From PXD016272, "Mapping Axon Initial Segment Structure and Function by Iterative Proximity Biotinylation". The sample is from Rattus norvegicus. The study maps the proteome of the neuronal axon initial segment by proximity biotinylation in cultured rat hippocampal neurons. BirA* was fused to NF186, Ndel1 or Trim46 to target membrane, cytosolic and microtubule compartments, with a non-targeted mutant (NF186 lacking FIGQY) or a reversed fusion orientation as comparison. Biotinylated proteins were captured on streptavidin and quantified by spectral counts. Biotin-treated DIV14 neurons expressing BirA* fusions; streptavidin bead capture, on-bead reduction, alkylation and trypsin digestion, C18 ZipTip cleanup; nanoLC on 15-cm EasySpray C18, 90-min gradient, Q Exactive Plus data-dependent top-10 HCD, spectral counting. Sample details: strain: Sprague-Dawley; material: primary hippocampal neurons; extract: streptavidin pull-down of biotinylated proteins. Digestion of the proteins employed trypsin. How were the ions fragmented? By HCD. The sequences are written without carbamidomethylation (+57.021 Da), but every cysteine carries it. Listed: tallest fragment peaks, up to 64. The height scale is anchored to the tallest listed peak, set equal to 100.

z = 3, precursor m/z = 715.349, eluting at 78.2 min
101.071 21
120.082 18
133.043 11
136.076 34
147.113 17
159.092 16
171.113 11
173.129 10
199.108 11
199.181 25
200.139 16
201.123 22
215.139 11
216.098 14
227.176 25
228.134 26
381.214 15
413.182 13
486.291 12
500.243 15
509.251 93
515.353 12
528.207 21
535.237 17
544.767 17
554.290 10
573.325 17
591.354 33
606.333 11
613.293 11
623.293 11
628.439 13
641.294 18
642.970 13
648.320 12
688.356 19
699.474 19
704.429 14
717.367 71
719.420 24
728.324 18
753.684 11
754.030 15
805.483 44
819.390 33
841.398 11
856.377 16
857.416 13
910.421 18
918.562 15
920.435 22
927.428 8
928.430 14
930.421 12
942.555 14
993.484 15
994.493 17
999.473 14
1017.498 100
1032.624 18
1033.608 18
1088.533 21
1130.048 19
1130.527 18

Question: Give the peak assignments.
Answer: 147.11 (y1) | 486.29 (y4) | 573.33 (y5) | 688.36 (y6) | 819.39 (y7) | 920.44 (y8) | 1017.50 (y9) | 509.25 (y9 2+) | 1088.53 (y10) | 544.77 (y10 2+) | 201.12 (b2) | 613.29 (b5) | 728.32 (b6) | 841.40 (b7) | 928.43 (b8) | 999.47 (y9-H2O) | 500.24 (y9-H2O 2+) | 910.42 (b8-H2O) | 173.13 (a2) | 413.18 (PWE internal) | 528.21 (PWED internal) | 641.29 (PWEDL internal) | 101.07 (immonium Q) | 159.09 (immonium W)

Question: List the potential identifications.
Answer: LSPWEDLSQAPTMDSPLEK
Match confidence: high, 99%
Next best: none

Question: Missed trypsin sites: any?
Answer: Zero missed sites.